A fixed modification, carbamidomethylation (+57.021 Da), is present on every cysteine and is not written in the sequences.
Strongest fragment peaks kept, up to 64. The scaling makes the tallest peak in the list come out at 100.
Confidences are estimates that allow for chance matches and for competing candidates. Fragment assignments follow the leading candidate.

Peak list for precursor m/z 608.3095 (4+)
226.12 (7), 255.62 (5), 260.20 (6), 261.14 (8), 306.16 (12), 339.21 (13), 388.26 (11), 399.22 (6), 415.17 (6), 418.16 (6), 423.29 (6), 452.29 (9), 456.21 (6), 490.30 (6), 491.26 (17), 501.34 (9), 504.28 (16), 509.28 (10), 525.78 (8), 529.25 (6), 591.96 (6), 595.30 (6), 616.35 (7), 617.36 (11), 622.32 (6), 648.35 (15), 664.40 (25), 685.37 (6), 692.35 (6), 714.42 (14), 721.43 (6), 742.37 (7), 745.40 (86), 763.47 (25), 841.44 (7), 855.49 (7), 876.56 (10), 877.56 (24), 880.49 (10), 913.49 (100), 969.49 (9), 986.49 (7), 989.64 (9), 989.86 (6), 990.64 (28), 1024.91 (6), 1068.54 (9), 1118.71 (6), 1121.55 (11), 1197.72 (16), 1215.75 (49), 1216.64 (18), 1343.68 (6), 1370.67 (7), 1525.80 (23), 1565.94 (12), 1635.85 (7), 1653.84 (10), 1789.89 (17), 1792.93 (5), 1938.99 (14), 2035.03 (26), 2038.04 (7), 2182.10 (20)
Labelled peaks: {"int HPA": 306.16, "y9^2": 525.78, "y5": 648.35, "y6": 745.40, "y8": 913.49, "y17^2": 969.49, "y14": 1525.80, "y15-H2O": 1635.85, "y15": 1653.84, "y18": 2035.03, "y19": 2182.10}
Best hit: FTFPFHQALSGFHPAPLCSIR
Match confidence: fairly confident, 90%
Other contenders: nothing close
PTMs: only the fixed ones; Molecular formula: C115H164N30O27S; Calculated monoisotopic mass: 2429.2103 Da; Share of listed intensity explained: 36%; Backbone bonds with an ion: 9 of 20; From protein: Damage-control phosphatase ARMT1 (Armt1, A6H630); Species: Mus musculus

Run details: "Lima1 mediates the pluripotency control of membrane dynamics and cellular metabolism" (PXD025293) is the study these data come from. The origin of the sample is Mus musculus. Conditions of this sample: treatment: proximity-dependent biotinylation of Lima1 interactors; extract: anti-biotin antibody enrichment of biotinylated peptides. Protease for the digest: trypsin. Analysis was carried out on timsTOF Pro. Fragments with a clear isotope pattern were recalculated as singly charged ions.